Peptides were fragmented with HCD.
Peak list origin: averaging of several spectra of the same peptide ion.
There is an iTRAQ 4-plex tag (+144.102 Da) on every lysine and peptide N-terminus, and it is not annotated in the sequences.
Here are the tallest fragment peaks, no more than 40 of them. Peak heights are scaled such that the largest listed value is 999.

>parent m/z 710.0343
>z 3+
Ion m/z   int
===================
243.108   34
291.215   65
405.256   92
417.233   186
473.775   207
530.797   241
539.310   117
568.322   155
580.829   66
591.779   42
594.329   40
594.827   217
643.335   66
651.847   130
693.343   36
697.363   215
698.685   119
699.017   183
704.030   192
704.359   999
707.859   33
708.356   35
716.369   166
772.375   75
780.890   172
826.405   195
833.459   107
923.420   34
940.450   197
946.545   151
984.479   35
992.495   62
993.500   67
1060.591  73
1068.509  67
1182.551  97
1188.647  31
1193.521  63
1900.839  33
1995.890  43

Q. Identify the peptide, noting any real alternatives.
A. SKEEAINQNEEYNK 99%

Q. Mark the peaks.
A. 243.108 (int NQ), 291.215 (y1), 405.256 (y2), 417.233 (b5²⁺), 473.775 (b6²⁺), 530.797 (b7²⁺), 568.322 (y3), 591.779 (y8²⁺), 594.827 (b8²⁺), 643.335 (b9-NH3²⁺), 651.847 (b9²⁺), 697.363 (y4), 704.030 (precursor-H2O³⁺), 704.359 (precursor-NH3³⁺), 707.859 (b10-NH3²⁺), 708.356 (b10-NH3²⁺ 13C), 716.369 (b10²⁺), 772.375 (b11-NH3²⁺), 780.890 (b11²⁺), 826.405 (y5), 833.459 (b5), 923.420 (y6-NH3), 940.450 (y6), 946.545 (b6), 1060.591 (b7), 1068.509 (y7), 1182.551 (y8), 1188.647 (b8)

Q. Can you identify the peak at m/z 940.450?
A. m/z 940.450 = y6; the last 6 residues (NEEYNK), charge 1+.